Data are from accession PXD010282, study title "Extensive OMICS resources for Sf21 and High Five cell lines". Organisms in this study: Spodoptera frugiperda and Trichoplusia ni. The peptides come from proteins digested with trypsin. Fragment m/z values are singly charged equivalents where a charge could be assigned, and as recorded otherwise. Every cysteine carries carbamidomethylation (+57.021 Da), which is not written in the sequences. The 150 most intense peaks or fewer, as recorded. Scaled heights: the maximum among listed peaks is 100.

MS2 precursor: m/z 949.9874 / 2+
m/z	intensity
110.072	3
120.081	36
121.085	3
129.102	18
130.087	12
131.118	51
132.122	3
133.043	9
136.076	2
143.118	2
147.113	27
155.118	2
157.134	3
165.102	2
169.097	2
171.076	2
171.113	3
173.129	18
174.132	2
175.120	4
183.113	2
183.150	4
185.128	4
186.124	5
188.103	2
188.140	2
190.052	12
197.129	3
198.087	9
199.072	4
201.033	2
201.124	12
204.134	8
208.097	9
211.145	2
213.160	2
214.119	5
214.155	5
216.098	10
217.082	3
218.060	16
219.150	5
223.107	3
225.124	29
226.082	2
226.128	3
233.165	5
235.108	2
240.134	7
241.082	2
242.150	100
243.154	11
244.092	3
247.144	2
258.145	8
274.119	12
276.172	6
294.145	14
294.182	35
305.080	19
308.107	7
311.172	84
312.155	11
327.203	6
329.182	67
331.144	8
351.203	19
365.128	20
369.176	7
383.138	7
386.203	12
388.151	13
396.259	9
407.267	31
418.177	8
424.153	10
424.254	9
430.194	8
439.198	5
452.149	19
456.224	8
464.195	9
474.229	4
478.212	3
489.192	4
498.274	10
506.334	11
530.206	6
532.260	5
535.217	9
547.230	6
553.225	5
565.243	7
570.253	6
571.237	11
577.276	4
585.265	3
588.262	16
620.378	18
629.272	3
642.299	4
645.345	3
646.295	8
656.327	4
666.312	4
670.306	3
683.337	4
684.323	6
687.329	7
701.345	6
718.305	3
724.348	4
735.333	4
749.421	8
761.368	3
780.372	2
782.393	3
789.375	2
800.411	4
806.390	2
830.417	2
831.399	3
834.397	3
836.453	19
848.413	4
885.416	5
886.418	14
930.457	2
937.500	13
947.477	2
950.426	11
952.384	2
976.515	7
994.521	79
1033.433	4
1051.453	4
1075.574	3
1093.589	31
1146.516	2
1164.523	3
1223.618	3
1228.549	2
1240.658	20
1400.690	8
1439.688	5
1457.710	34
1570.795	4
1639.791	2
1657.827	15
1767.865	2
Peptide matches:
* LQSIGCFVGTSENVLFK, 0.99
Monoisotopic mass: 1897.9608 Da; Bond coverage: 15 of 16; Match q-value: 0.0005; Protein match: Isochorismatase domain-containing protein 1 (LOC118280026, A0A9R0DIW2); Position in protein: 155-171; Species: Spodoptera frugiperda; Neutral mass: 1897.960 Da; Stretches of unproven order: L1-Q2
Labelled peaks:
m/z 147.113: y1
m/z 294.182: y2
m/z 407.267: y3
m/z 506.334: y4
m/z 620.378: y5
m/z 749.421: y6
m/z 836.453: y7
m/z 937.500: y8
m/z 994.521: y9
m/z 1093.589: y10
m/z 1240.658: y11
m/z 1400.690: y12
m/z 1457.710: y13
m/z 1570.795: y14
m/z 1657.827: y15
m/z 242.150: b2
m/z 329.182: b3
m/z 806.390: b7
m/z 129.102: y1-H2O
m/z 130.087: y1-NH3
m/z 276.172: y2-H2O
m/z 976.515: y9-H2O
m/z 1075.574: y10-H2O
m/z 1439.688: y13-H2O
m/z 1767.865: y16-H2O
m/z 225.124: b2-NH3
m/z 311.172: b3-H2O
m/z 312.155: b3-NH3
m/z 424.254: b4-H2O
m/z 642.299: b6-NH3
m/z 214.155: a2
m/z 143.118: internal IG-CO
m/z 171.113: internal IG
m/z 173.129: internal SI-CO
m/z 183.113: internal SI-H2O
m/z 186.124: internal NV-CO
m/z 188.103: internal QS-CO
m/z 198.087: internal QS-H2O
m/z 199.072: internal SE-H2O
m/z 201.124: internal SI
m/z 213.160: internal VL
m/z 214.119: internal NV
m/z 216.098: internal QS
m/z 217.082: internal SE
m/z 218.060: internal GC
m/z 219.150: internal FV-CO
m/z 226.082: internal EN-H2O
m/z 240.134: internal SIG-H2O
m/z 244.092: internal EN
m/z 247.144: internal FV
m/z 258.145: internal SIG
m/z 308.107: internal CF
m/z 327.203: internal NVL
m/z 331.144: internal IGC
m/z 365.128: internal GCF
m/z 386.203: internal QSIG
m/z 418.177: internal SIGC
m/z 430.194: internal SENV
m/z 464.195: internal GCFV
m/z 478.212: internal IGCF
m/z 120.081: imm(F)
m/z 133.043: imm(C(cam))
m/z 121.085: imm(F) isotope
m/z 174.132: internal SI-CO isotope
m/z 226.128: b2-NH3 isotope
m/z 243.154: b2 isotope